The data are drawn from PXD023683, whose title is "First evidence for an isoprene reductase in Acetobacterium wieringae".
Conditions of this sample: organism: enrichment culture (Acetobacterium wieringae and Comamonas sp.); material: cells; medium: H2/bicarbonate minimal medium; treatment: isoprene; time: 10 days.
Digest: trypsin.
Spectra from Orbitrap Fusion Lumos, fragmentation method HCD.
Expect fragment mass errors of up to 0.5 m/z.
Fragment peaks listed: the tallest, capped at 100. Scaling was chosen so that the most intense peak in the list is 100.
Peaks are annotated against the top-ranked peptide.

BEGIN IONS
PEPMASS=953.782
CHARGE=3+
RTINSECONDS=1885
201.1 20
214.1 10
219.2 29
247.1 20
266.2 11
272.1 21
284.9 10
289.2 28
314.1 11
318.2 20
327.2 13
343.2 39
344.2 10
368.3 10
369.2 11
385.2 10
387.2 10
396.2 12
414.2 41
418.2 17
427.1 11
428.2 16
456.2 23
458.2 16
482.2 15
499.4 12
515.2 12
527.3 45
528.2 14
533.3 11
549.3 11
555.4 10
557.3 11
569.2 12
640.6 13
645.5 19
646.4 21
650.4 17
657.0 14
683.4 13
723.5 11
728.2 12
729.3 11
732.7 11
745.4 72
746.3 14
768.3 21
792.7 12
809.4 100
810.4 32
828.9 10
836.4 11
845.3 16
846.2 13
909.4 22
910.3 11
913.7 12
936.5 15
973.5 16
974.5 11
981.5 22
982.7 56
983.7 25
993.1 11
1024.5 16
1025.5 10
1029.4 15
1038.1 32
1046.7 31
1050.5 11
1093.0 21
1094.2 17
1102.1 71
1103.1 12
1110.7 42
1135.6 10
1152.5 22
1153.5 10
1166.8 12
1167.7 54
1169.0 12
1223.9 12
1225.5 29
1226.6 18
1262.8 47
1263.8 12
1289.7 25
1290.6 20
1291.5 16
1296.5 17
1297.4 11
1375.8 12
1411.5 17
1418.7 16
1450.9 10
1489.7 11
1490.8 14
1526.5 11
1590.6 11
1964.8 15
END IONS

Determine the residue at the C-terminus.
That is lysine (K).

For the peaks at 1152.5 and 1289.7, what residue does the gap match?
The gap equals 137.2 and corresponds to histidine (H), which has a residue mass of 137.1.

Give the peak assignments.
289.2,y3
418.2,y4
549.3,y5
650.4,y6
909.4,y9
1024.5,y10
1152.5,y11
1289.7,y12
645.5,y12^2+
982.7,y19^2+
1046.7,y20^2+
1110.7,y21^2+
1223.9,y23^2+
214.1,b3
343.2,b4
414.2,b5
527.3,b6
201.1,y2-NH3
396.2,b5-H2O
936.5,b10-NH3
528.2,b6 M+1
910.3,y9 M+1
1025.5,y10 M+1
1290.6,y12 M+1

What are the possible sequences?
AAAEALIQQGCDVTAQHQDSTATMEAAK, confident

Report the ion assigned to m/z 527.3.
The peak at m/z 527.3 comes from b6, that is, the first 6 residues (AAAEAL), charge 1+.

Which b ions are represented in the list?
b3, b4, b5 and b6.